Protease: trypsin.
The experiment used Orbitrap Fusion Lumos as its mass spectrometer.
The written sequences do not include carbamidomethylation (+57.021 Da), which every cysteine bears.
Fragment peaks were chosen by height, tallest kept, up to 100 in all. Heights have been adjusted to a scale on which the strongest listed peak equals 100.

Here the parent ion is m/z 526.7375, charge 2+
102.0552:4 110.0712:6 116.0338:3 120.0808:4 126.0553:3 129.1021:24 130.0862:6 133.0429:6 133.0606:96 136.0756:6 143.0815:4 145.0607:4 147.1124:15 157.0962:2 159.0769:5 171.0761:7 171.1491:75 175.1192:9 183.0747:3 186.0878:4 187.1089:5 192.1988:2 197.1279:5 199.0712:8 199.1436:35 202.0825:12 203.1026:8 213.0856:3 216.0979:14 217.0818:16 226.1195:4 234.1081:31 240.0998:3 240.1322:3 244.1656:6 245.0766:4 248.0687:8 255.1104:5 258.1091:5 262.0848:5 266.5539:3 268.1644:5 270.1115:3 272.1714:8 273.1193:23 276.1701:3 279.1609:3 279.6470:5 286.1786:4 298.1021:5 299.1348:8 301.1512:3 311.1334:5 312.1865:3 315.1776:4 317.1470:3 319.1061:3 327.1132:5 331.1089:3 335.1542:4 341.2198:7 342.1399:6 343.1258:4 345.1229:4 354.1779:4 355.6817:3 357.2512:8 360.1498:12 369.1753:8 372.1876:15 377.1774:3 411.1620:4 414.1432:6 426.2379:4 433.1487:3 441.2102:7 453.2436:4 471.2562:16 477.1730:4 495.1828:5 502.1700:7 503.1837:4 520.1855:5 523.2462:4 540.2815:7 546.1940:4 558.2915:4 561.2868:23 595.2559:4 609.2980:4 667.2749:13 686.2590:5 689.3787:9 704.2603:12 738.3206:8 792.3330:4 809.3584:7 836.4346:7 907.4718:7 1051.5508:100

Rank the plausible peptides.
VVSNASCTTN, probability 0.99

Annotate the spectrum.
133.06: y1 | 171.15: a2 | 199.14: b2 | 234.11: y2 | 273.12: int SNA | 471.26: b5 | 217.08: y2-NH3 | 372.19: int VSNA | 216.10: y2-H2O | 360.15: int SNAS | 540.28: b6-H2O | 133.04: C(cam) immonium | 268.16: b3-H2O | 255.11: int SNA-H2O | 495.18: y4 | 558.29: b6 | 335.15: y3 | 286.18: b3 | 453.24: b5-H2O | 477.17: y4-H2O | 433.15: int NASC | 301.15: int VSN | 319.11: int ASC | 317.15: y3-H2O | 116.03: y1-NH3